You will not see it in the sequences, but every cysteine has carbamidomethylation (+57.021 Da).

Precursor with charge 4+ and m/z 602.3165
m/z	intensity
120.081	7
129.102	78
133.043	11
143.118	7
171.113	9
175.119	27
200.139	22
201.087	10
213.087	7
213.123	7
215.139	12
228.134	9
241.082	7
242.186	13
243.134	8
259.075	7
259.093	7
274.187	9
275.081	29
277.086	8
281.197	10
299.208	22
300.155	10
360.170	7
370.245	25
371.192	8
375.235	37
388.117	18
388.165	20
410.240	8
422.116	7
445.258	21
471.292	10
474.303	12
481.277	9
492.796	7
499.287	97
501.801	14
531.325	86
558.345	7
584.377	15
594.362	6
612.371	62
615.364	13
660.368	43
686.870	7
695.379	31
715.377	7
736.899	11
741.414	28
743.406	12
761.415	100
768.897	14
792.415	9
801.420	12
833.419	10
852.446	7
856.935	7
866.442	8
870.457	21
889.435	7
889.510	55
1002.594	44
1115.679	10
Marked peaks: immonium C(cam) at 133.043; internal-AV-CO at 143.118; internal-AV at 171.113; y1 at 175.119; b2 at 200.139; internal-AE at 201.087; internal-EI-CO at 215.139; internal-NI at 228.134; internal-EE-H2O at 241.082; internal-LK at 242.186; internal-EI at 243.134; internal-EM[Oxidation]-H2O at 259.075; internal-EE at 259.093; y2 at 274.187; internal-CN at 275.081; internal-EM[Oxidation] at 277.086; b3-H2O at 281.197; b3 at 299.208; internal-VAE at 300.155; b4 at 370.245; internal-AVAE at 371.192; y3 at 375.235; internal-CNI at 388.165; internal-M[Oxidation]CN at 422.116; y8^2+ at 445.258; a5 at 471.292; y4 at 474.303; b5-H2O at 481.277; y9-H2O^2+ at 492.796; b5 at 499.287; y9^2+ at 501.801; y5 at 531.325; y10^2+ at 558.345; a6 at 584.377; b6-H2O at 594.362; b6 at 612.371; y11^2+ at 615.364; y6 at 660.368; y12-NH3^2+ at 686.870; y12^2+ at 695.379; y13-CH4SO^2+ at 736.899; b7 at 741.414; y7-H2O at 743.406; y7 at 761.415; y13^2+ at 768.897; y14-CH4SO^2+ at 801.420; y14^2+ at 833.419; b8-H2O at 852.446; b8 at 870.457; y8 at 889.510; y9 at 1002.594; y10 at 1115.679
Assignment: KAVAEIEEM[Oxidation]CNILKTEGVTVR
Match confidence: 99%
PTMs: oxidation on M9 | Elemental formula: C101H176N28O35S2 | Precursor error: +3.1 ppm | From protein: Glycine amidinotransferase, mitochondrial (GATM, P50440) | Organism: Homo sapiens | Neutral mass: 2405.237 Da

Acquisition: Species: Homo sapiens. Conditions of this sample: clinical group: histologically normal; time: fetal; material: liver; extract: basic reversed-phase peptide fractionation; method: basic reversed-phase fractionation, LTQ Orbitrap Elite; fraction: 34. Cleavage enzyme: trypsin. Acquired with HCD fragmentation.